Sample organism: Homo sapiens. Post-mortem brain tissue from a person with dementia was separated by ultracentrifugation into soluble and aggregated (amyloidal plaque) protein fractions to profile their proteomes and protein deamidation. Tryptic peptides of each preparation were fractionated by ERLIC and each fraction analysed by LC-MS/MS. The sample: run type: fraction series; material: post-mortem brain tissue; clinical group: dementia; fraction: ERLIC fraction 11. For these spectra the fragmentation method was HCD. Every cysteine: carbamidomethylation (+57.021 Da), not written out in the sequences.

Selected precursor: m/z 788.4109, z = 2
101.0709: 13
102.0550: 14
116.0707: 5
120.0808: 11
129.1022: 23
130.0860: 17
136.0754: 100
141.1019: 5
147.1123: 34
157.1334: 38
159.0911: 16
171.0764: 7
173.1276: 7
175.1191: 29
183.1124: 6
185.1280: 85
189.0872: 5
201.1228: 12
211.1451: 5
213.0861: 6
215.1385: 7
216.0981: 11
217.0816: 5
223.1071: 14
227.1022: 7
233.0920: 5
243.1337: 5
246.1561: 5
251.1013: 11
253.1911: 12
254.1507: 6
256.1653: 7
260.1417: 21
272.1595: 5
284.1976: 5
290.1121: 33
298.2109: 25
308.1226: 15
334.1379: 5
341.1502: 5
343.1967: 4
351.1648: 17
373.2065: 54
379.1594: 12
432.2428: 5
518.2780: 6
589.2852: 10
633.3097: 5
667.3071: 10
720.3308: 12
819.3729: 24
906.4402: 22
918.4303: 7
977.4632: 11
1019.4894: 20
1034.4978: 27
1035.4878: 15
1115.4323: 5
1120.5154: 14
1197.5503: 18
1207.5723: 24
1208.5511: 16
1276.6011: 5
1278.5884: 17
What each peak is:
y1: 147.1123
y3: 373.2065
y5: 589.2852
y7: 819.3729
y8: 918.4303
y9: 1019.4894
y10: 1120.5154
y11: 1207.5723
y12: 1278.5884
b2: 185.1280
b3: 298.2109
y1-H2O: 129.1022
y1-NH3: 130.0860
a2: 157.1334
internal IAS-H2O: 254.1507
internal AIA: 256.1653
internal IAS: 272.1595
internal AIAS: 343.1967
Imm-E: 102.0550
Rank 1: IAIASTTVETTDPEK
Confidence in the match: 99%
Chemical formula: C67H114N16O27; Intensity explained: 43%; Bonds covered: 10 of 14; Measured neutral mass: 1574.807 Da